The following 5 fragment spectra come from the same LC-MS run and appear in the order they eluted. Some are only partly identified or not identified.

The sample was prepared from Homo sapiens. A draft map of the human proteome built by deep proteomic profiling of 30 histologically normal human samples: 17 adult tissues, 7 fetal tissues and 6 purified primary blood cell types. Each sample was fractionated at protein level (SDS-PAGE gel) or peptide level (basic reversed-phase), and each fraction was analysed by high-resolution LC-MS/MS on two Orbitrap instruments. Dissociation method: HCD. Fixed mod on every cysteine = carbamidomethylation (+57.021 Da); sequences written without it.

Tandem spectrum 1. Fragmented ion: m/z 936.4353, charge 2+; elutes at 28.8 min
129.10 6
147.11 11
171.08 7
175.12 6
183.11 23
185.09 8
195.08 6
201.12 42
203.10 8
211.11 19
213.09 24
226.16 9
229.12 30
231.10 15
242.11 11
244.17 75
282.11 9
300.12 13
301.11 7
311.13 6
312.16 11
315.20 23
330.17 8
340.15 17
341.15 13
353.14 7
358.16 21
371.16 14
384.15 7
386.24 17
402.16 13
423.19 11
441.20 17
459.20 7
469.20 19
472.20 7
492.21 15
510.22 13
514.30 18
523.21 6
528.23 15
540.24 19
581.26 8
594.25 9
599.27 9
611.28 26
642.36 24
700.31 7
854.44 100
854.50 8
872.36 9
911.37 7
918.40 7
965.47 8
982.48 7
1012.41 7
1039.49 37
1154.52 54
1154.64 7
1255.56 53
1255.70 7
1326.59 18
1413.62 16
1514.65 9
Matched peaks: [(147.11, "y(1) +K"), (244.17, "y(2) +P"), (315.20, "y(3) +A"), (386.24, "y(4) +A"), (514.30, "y(5) +Q"), (642.36, "y(6) +Q"), (854.44, "y(8) +PD"), (229.12, "b(2) +EV"), (358.16, "b(3) +E"), (459.20, "b(4) +T"), (129.10, "y(1)-H2O"), (226.16, "y(2)-H2O"), (965.47, "y(9)-NH3"), (211.11, "b(2)-H2O"), (340.15, "b(3)-H2O"), (441.20, "b(4)-H2O"), (528.23, "b(5)-H2O"), (599.27, "b(6)-H2O"), (872.36, "b(9)-H2O"), (201.12, "a(2)"), (330.17, "a(3)"), (185.09, "int PD-CO"), (203.10, "int ET-CO"), (213.09, "int PD"), (231.10, "int ET"), (301.11, "int N(deam)GQ"), (341.15, "int QPD"), (402.16, "int TN(deam)GQ"), (469.20, "int QPDQ"), (540.24, "int PDQQA"), (611.28, "int PDQQAA")]
Proposed peptides: {"EVETSATN(deam)GQPDQQAAPK": "90%", "EVETSATNGQ(deam)PDQQAAPK": "10%"}
Same sequence; the site is what is uncertain.
Bond coverage: 10 of 17; Organism: Homo sapiens; Order not shown by the fragments: E1-V2, S5-Q10, P11-D12

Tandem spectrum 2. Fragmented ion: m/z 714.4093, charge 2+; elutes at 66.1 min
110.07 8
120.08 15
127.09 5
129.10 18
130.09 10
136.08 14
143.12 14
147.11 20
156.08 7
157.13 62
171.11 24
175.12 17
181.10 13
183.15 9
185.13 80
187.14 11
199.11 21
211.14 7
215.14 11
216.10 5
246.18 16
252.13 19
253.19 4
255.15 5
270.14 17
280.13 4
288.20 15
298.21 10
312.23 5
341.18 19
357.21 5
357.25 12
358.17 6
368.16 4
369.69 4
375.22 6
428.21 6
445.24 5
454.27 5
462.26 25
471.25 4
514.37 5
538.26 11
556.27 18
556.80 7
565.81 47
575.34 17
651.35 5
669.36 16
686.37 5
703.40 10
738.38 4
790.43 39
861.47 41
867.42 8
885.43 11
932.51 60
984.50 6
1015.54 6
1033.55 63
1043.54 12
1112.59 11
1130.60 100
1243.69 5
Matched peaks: [(147.11, "y(1) +K"), (246.18, "y(2) +V"), (375.22, "y(3) +E"), (462.26, "y(4) +S"), (575.34, "y(5) +I"), (703.40, "y(6) +Q"), (790.43, "y(7) +S"), (861.47, "y(8) +A"), (932.51, "y(9) +A"), (1033.55, "y(10) +T"), (1130.60, "y(11) +P"), (565.81, "y(11)++"), (1243.69, "y(12) +L"), (185.13, "b(2) +AL"), (298.21, "b(3) +L"), (129.10, "y(1)-H2O"), (130.09, "y(1)-NH3"), (357.21, "y(3)-H2O"), (686.37, "y(6)-NH3"), (1015.54, "y(10)-H2O"), (1112.59, "y(11)-H2O"), (556.80, "y(11)-H2O++"), (157.13, "a(2)"), (171.11, "int PT-CO"), (181.10, "int PT-H2O"), (183.15, "int LP-CO"), (199.11, "int PT"), (211.14, "int LP"), (216.10, "int SQ"), (252.13, "int PTA-H2O"), (270.14, "int PTA"), (341.18, "int PTAA"), (358.17, "int AASQ"), (428.21, "int PTAAS"), (556.27, "int PTAASQ")]
Proposed peptides: {"ALLPTAASQISEVK": "99%"}
Bond coverage: 12 of 13; Order not shown by the fragments: A1-L2

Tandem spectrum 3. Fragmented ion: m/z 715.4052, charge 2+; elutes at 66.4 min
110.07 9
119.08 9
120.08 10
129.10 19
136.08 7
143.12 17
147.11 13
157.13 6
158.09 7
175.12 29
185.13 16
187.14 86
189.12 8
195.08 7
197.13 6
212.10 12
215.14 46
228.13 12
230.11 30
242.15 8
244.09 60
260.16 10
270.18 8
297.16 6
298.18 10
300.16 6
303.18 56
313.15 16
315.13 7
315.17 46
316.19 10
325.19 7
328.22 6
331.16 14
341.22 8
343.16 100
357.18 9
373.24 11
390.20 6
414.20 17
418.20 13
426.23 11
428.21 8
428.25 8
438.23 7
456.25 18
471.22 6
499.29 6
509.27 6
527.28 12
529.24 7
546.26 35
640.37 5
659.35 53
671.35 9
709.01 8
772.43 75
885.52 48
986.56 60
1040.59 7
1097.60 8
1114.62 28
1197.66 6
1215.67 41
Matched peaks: [(175.12, "y(1) +R"), (303.18, "y(3) +GA"), (418.20, "y(4) +N(deam)"), (546.26, "y(5) +Q"), (659.35, "y(6) +I"), (772.43, "y(7) +L"), (885.52, "y(8) +L"), (986.56, "y(9) +T"), (1114.62, "y(10) +Q"), (1215.67, "y(11) +T"), (215.14, "b(2) +TL"), (316.19, "b(3) +T"), (158.09, "y(1)-NH3"), (529.24, "y(5)-NH3"), (1097.60, "y(10)-NH3"), (1197.66, "y(11)-H2O"), (197.13, "b(2)-H2O"), (298.18, "b(3)-H2O"), (426.23, "b(4)-H2O"), (527.28, "b(5)-H2O"), (640.37, "b(6)-H2O"), (187.14, "a(2)"), (212.10, "int TQ-H2O"), (230.11, "int TQ"), (242.15, "int IQ"), (244.09, "int QN(deam)"), (313.15, "int TQT-H2O"), (328.22, "int TLL"), (331.16, "int TQT"), (357.18, "int IQN(deam)"), (414.20, "int IQN(deam)G")]
Proposed peptides: {"TLTQTLLIQN(deam)GAR": "99%"}
Bond coverage: 10 of 12; Organism: Homo sapiens; Order not shown by the fragments: T1-L2, G11-A12

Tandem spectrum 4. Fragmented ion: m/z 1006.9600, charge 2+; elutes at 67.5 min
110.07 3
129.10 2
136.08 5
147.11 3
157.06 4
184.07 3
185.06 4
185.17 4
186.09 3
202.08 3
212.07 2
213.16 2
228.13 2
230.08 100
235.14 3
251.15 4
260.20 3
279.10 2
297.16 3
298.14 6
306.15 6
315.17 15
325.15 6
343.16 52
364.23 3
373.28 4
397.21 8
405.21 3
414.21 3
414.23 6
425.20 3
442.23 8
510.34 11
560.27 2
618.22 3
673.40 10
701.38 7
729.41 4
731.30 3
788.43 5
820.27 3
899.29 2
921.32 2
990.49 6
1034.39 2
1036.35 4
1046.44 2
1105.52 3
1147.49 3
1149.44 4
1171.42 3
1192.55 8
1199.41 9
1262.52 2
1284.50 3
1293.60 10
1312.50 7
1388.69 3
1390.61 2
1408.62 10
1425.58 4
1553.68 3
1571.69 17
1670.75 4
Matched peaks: [(147.11, "y(1) +K"), (260.20, "y(2) +L"), (373.28, "y(3) +L"), (510.34, "y(4) +H"), (673.40, "y(5) +Y"), (788.43, "y(6) +D"), (990.49, "y(8) +SD"), (1105.52, "y(9) +D"), (1192.55, "y(10) +S"), (1293.60, "y(11) +T"), (1408.62, "y(12) +D"), (1571.69, "y(13) +Y"), (1670.75, "y(14) +V"), (230.08, "b(2) +NN(deam)"), (343.16, "b(3) +L"), (442.23, "b(4) +V"), (129.10, "y(1)-H2O"), (1390.61, "y(12)-H2O"), (1553.68, "y(13)-H2O"), (212.07, "b(2)-H2O"), (325.15, "b(3)-H2O"), (425.20, "b(4)-NH3"), (202.08, "a(2)"), (315.17, "a(3)"), (414.23, "a(4)"), (185.17, "int LV-CO"), (213.16, "int LV"), (251.15, "int HL"), (279.10, "int YD"), (364.23, "int HLL"), (414.21, "int YHL"), (110.07, "H immonium"), (136.08, "Y immonium")]
Proposed peptides: {"NN(deam)LVYDTSDSDDYHLLK": "85%", "N(deam)NLVYDTSDSDDYHLLK": "15%"}
Same sequence; the site is what is uncertain.
Bond coverage: 14 of 16; Order not shown by the fragments: N1-N2, S10-D11

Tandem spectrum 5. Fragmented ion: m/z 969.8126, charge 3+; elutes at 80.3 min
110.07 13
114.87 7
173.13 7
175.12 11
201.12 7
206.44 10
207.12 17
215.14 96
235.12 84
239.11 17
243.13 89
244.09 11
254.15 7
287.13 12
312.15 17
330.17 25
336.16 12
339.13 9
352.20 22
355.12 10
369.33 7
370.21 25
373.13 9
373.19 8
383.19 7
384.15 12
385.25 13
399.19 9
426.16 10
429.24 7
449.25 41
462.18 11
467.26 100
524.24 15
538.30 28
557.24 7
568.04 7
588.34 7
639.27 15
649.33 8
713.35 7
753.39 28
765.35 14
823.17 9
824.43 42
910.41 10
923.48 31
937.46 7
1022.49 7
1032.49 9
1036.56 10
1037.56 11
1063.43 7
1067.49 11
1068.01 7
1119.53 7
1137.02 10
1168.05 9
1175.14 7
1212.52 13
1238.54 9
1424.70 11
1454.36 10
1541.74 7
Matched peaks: [(370.21, "y(3) +HTI"), (467.26, "y(4) +P"), (538.30, "y(5) +A"), (753.39, "y(7) +SQ"), (824.43, "y(8) +A"), (243.13, "b(2) +IE"), (330.17, "b(3) +S"), (352.20, "y(3)-H2O"), (449.25, "y(4)-H2O"), (649.33, "y(6)-NH3"), (1022.49, "y(19)-H2O++"), (312.15, "b(3)-H2O"), (399.19, "b(4)-H2O"), (215.14, "a(2)"), (173.13, "int SL-CO"), (201.12, "int SL"), (207.12, "int PH-CO"), (235.12, "int PH"), (239.11, "int HT"), (244.09, "int AN(deam)G"), (287.13, "int ASQ"), (336.16, "int PHT"), (373.19, "int CLV"), (110.07, "H immonium")]
Proposed peptides: {"IESSSASLAN(deam)GHTLDLNCLVASQAPHTI": "65%", "IESSSASLANGHTLDLN(deam)CLVASQAPHTI": "20%"}
Same sequence; the site is what is uncertain.
Organism: Homo sapiens